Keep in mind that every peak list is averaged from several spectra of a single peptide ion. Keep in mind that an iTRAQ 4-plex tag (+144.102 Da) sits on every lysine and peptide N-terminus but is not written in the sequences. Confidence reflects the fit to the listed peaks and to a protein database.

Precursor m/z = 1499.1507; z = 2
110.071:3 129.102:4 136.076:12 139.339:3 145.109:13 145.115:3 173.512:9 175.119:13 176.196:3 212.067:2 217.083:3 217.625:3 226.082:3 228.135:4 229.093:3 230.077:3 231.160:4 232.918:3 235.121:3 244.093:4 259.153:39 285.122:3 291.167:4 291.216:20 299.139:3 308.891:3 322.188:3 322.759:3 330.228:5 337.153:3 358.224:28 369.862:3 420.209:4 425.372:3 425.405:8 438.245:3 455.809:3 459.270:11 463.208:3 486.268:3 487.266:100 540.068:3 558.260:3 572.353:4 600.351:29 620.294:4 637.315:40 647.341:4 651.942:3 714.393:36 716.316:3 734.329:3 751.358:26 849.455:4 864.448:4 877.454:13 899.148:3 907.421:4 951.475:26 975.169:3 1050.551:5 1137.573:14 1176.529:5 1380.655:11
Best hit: NVEINYDS(+79.97)DIDDENSVSINPSMFR - 99%
Elemental formula: C120[13C]3H190N32[15N]O50PS | Calculated monoisotopic mass: 2996.2869 Da | Explained intensity: 78%
Matched peaks:
110.071 3 ?
129.102 4 ?
136.076 12 immonium Y
139.339 3 ?
145.109 13 intact tag
145.115 3 ?
173.512 9 ?
175.119 13 y1
176.196 3 ?
212.067 2 ?
217.083 3 ?
217.625 3 ?
226.082 3 int EN-H2O
228.135 4 int IN
229.093 3 ?
230.077 3 ?
231.160 4 a1
232.918 3 ?
235.121 3 ?
244.093 4 int EN
259.153 39 b1
285.122 3 ?
291.167 4 ?
291.216 20 ?
299.139 3 int NPS
308.891 3 ?
322.188 3 y2
322.759 3 ?
330.228 5 a2
337.153 3 ?
358.224 28 b2
369.862 3 ?
420.209 4 ?
425.372 3 ?
425.405 8 ?
438.245 3 ?
455.809 3 ?
459.270 11 a3
463.208 3 int PSMF
486.268 3 ?
487.266 100 b3
540.068 3 ?
558.260 3 ?
572.353 4 a4
600.351 29 b4
620.294 4 y5-NH3
637.315 40 y5
647.341 4 ?
651.942 3 ?
714.393 36 b5
716.316 3 ?
734.329 3 y6-NH3
751.358 26 y6
849.455 4 a6
864.448 4 y7
877.454 13 b6
899.148 3 ?
907.421 4 ?
951.475 26 y8
975.169 3 ?
1050.551 5 y9
1137.573 14 y10
1176.529 5 b9-H3PO4
1380.655 11 y12

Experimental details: The specimen is from Plasmodium falciparum. Fragment ions were generated by HCD.